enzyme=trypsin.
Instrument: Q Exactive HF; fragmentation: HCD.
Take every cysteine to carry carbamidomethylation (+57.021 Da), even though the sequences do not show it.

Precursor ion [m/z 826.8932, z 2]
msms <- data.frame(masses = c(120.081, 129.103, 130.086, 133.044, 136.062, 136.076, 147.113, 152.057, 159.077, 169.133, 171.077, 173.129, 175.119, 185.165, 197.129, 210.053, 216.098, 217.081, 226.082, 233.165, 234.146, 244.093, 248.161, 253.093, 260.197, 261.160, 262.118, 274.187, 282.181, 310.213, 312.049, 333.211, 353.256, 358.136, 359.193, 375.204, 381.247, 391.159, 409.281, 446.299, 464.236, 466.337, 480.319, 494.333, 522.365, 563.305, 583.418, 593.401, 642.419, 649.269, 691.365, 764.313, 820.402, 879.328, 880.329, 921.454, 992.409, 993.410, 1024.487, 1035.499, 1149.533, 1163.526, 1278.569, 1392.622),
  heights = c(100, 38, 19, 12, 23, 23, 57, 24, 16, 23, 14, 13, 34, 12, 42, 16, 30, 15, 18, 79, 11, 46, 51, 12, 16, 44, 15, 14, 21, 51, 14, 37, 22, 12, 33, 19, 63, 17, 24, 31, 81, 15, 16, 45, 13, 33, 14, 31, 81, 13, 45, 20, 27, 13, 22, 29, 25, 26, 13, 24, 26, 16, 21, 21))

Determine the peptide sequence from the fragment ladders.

Precursor (2+) at m/z 826.8932: neutral mass 1651.772 Da.

y ladder from the C-terminus, baseline water + proton = 19.018:
y1 147.113: +128.095 = K
y2 248.161: +101.048 = T
y4 464.236: +216.075 = a gap consistent with D + T, or E + S
y5 563.305: +99.069 = V
y 691.365: +128.060 = a gap consistent with Q, or A + G
y 820.402: +129.037 = E
y 921.454: +101.052 = T
y 1035.499: +114.045 = N
y 1149.533: +114.034 = N
y 1278.569: +129.036 = E
y 1392.622: +114.053 = N
From the last y ion up to MH+: 260.16 = a gap consistent with F + L/I

The b-ion series, read from the N-terminus, with a start of 1.007 (one proton):
b2 261.160: +260.153 = a gap consistent with F + L/I
b3 375.204: +114.044 = N

Reading, N- to C-terminus: <gap 260.153>NENNTE<gap 128.060>V<gap 216.075>TK (unresolved stretches are given as masses).

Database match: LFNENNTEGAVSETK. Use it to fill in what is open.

The gap of 260.153 is LF, calculated 260.152.
The gap of 128.060 is GA, calculated 128.059.
The gap of 216.075 is SE, calculated 216.075.
Peptide mass: 1651.769 Da (calculated).

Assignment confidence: 99%
Ions assigned: 120.081 = imm. F; 129.103 = y1-H2O; 130.086 = y1-NH3; 147.113 = y1; 233.165 = a2; 248.161 = y2; 261.160 = b2; 358.136 = internal-NEN; 359.193 = y3-H2O; 375.204 = b3; 391.159 = internal-FNE; 464.236 = y4; 563.305 = y5; 691.365 = y7; 820.402 = y8; 921.454 = y9; 1035.499 = y10; 1149.533 = y11; 1278.569 = y12; 1392.622 = y13